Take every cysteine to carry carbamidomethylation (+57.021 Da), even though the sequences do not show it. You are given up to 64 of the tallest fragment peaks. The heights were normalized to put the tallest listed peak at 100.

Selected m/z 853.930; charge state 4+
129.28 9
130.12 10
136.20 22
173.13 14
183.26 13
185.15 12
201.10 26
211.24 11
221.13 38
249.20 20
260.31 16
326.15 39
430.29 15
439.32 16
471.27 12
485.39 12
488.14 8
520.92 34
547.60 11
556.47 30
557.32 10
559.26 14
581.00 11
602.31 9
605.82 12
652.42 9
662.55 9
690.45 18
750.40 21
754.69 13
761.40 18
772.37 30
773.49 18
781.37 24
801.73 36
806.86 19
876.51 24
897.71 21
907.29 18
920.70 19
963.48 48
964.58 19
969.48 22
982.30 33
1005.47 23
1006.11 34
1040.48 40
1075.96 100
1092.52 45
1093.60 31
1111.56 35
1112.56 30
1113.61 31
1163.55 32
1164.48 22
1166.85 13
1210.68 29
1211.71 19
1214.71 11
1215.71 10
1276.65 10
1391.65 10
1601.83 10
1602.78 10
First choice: YLLSHGANIAAVNSDGDLPLDLAESDAMEGLLK
Confidence: high
Formula: C148H238N38O52S
Intensity explained: 48%
Bond coverage: 16 of 32
Protein: Protein phosphatase 1 regulatory subunit 12C (Ppp1r12c, Q3UMT1)
Residues: 156-188
Neutral mass: 3411.691 Da
Stretches of unproven order: Y1-I9, N13-L18, P19-L20, G30-L31, L32-K33
Fragment assignments: y2 +LK at 260.31, y4 +GL at 430.29, y5 +E at 559.26, y6 +M at 690.45, y7 +A at 761.40, y8 +D at 876.51, y9 +S at 963.48, y10 +E at 1092.52, y11 +A at 1163.55, y12 +L at 1276.65, y13 +D at 1391.65, y15 +PL at 1601.83, y15²⁺ at 801.73, b9 at 969.48, b9²⁺ at 485.39, b10 +A at 1040.48, b10²⁺ at 520.92, b11 +A at 1111.56, b11²⁺ at 556.47, b12 +V at 1210.68, b12²⁺ at 605.82, y1-NH3 at 130.12, a2 at 249.20, y9 iso1 at 964.58, y10 iso1 at 1093.60, b11 iso1 at 1112.56, y11 iso1 at 1164.48, b12 iso1 at 1211.71, y15 iso1 at 1602.78

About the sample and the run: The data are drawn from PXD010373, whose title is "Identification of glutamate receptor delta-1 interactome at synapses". Biological source: Mus musculus. The sample: strain: Swiss; material: brain synaptic membrane fraction; time: postnatal day 15; extract: immunoprecipitation, on-bead tryptic digest. The protease here was trypsin. Peptides were fragmented with HCD and the spectra were recorded on Orbitrap Fusion Lumos. Fragment tolerance: 0.5 m/z.